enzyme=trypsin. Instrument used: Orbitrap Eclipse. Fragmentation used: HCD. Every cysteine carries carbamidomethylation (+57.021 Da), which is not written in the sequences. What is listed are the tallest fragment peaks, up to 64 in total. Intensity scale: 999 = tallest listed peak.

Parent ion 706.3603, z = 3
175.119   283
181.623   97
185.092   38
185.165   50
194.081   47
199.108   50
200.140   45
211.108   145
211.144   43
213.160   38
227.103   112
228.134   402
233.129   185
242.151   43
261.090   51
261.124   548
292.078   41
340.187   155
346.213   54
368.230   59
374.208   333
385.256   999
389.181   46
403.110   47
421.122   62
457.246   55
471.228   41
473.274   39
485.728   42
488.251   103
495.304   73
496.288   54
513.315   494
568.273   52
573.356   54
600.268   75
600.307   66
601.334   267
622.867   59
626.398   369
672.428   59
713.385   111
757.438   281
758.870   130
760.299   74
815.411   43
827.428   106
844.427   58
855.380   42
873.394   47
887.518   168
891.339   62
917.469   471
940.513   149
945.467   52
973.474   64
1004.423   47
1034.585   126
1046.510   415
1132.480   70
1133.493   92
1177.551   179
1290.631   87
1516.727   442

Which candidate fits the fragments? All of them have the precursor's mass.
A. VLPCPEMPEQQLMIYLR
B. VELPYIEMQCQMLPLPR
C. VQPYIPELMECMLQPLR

C.

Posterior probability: 99%
Interpreted peaks:
175.119,y1
385.256,y3
513.315,y4
626.398,y5
757.438,y6
917.469,y7
1046.510,y8
1177.551,y9
1290.631,y10
1516.727,y12
758.870,y12^2
815.411,y13^2
945.467,y15^2
228.134,b2
488.251,b4
601.334,b5
827.428,b7
940.513,b8
368.230,y3-17
495.304,y4-18
496.288,y4-17
211.108,b2-17
471.228,b4-17
200.140,a2
199.108,internal PE-28
211.144,internal IP
227.103,internal PE
233.129,internal PY-28
242.151,internal LQ
261.090,internal ME
261.124,internal PY
292.078,internal CM
340.187,internal IPE
374.208,internal PYI
389.181,internal QPY
403.110,internal MEC-18
421.122,internal MEC
600.268,internal PELME
713.385,internal PYIPEL
760.299,internal PELMEC